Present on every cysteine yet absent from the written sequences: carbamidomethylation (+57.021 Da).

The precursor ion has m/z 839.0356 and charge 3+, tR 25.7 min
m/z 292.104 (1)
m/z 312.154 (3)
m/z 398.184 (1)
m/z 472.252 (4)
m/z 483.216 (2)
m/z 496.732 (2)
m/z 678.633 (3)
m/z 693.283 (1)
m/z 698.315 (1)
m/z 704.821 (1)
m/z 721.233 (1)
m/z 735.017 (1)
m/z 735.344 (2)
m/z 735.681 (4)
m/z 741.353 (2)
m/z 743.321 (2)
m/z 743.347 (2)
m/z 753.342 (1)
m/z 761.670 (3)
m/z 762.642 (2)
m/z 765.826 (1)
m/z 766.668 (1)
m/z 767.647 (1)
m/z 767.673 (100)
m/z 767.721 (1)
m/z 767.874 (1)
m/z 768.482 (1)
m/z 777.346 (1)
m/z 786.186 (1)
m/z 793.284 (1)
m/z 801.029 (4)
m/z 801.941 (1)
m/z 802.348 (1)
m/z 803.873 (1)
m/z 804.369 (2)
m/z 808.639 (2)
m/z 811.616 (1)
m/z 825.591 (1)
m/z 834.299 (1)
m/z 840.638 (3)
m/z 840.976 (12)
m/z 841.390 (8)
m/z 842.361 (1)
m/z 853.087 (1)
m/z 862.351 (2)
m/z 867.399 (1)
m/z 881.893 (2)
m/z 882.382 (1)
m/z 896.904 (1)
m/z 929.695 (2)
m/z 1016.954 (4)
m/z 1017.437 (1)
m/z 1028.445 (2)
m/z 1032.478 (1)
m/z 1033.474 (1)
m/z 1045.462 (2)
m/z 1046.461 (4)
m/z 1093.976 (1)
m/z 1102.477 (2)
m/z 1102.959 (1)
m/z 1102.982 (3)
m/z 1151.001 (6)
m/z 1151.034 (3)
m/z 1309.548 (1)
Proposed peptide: DVPGGGPSSSAPAGAEADGPKAS[+79.9663]PEAR
Certainty: 90%
Modifications: phosphorylation on S23
Backbone bonds with an ion: 7 of 26
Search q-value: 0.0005
Measured neutral mass: 2514.085 Da
Order not fixed by the main ion series: D1-V2, P7-A11, P12-D18, G19-S23, P24-R27
Peak assignments: y25(3+) at 767.673, y25(2+) at 1151.001, y4 at 472.252, y21(2+) at 1016.954, y24(2+) 13C at 1102.982, b3 at 312.154, y22(2+) at 1045.462, b6 at 483.216, y24(2+) at 1102.477, y9(2+) at 496.732, y16(2+) at 802.348, y24-NH3(2+) at 1093.976

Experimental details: The sample comes from Homo sapiens. Cleavage enzyme: trypsin. Spectra from autoflex.